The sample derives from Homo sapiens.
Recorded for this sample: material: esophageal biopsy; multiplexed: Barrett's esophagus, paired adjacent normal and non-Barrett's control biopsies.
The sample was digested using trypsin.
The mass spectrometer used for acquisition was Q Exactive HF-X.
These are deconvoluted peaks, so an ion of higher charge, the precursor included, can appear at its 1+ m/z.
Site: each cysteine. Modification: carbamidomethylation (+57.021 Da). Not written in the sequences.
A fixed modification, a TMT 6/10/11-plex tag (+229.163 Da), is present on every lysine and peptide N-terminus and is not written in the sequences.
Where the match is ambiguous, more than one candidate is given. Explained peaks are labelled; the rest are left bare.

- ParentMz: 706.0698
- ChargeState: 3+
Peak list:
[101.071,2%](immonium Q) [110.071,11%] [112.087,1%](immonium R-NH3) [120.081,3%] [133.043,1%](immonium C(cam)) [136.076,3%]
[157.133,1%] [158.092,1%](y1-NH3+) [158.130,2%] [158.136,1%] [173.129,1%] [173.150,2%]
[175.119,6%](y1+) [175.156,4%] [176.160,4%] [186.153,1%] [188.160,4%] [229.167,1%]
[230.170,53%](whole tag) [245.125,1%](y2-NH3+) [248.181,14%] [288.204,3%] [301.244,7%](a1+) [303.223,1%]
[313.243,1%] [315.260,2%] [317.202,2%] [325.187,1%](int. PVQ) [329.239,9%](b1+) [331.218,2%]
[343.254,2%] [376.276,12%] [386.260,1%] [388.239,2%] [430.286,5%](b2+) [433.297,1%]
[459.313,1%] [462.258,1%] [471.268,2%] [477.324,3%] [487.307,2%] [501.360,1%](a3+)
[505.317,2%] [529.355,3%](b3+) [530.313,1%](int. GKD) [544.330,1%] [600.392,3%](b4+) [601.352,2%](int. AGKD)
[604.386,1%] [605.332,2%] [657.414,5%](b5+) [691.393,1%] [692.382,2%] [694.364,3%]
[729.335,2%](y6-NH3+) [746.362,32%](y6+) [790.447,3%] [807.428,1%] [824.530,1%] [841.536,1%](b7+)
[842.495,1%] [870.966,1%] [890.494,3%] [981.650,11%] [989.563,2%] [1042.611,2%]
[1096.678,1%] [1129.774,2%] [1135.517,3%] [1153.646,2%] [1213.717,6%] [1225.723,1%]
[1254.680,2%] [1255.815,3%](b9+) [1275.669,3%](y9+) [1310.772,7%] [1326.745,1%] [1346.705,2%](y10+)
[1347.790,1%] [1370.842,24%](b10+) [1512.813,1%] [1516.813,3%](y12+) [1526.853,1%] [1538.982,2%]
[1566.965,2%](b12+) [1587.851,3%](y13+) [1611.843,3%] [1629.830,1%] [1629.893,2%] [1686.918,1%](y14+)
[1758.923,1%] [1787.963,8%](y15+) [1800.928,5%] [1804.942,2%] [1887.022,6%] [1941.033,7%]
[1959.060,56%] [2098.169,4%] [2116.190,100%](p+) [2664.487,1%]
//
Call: VTVAGLAGKDPVQCSR - almost certain, 99%
Explained intensity: 53%
Cleavages seen: 11 of 15
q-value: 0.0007
Protein: Parkinson disease protein 7 (PARK7, Q99497)
Observed mass: 2115.188 Da